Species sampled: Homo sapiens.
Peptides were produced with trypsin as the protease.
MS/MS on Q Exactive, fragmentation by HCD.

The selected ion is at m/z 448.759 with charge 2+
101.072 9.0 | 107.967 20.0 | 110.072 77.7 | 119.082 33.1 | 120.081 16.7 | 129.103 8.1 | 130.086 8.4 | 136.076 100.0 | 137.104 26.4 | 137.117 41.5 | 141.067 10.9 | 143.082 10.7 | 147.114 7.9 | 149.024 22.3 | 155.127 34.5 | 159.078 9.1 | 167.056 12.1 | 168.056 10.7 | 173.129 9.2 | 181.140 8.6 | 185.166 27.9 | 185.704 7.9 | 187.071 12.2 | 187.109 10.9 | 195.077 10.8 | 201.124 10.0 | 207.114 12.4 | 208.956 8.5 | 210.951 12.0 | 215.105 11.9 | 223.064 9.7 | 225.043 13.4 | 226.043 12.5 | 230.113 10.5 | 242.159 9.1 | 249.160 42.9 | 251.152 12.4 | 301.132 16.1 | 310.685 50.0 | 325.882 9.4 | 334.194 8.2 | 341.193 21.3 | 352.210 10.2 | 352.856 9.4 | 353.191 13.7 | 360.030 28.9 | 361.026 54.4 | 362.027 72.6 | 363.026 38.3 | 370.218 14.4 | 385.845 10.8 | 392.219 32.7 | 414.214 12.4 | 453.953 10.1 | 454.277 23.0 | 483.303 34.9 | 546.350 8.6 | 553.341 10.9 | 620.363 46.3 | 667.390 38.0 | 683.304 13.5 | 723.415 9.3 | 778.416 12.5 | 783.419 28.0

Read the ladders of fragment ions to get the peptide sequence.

Neutral mass 895.503 Da (precursor m/z 448.759, 2+).

y ions, from the C-terminus, starting at water plus a proton (19.018):
y1 155.127: +136.109 = K(+8.01)
y2 242.159: +87.032 = S
y3 370.218: +128.059 = Q
y4 483.303: +113.085 = L/I
y5 620.363: +137.060 = H
y6 783.419: +163.056 = Y
Intact peptide (MH+) less the final y ion: 113.09 = L/I

The sequence assigned to this spectrum is IYHLQSK[Label:13C(6)15N(2)], and its computed mass is 895.501 Da. The masses do not tell L from I, so that choice is not read from the ladders.

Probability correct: 0.99
Labelled peaks: 101.072 is imm(Q); 110.072 is imm(H); 136.076 is imm(Y); 137.117 is y1-H2O; 155.127 is y1; 242.159 is y2; 249.160 is a2; 310.685 is y5^2; 352.210 is y3-H2O; 353.191 is y3-NH3; 370.218 is y3; 392.219 is y6^2; 414.214 is b3; 483.303 is y4; 620.363 is y5; 783.419 is y6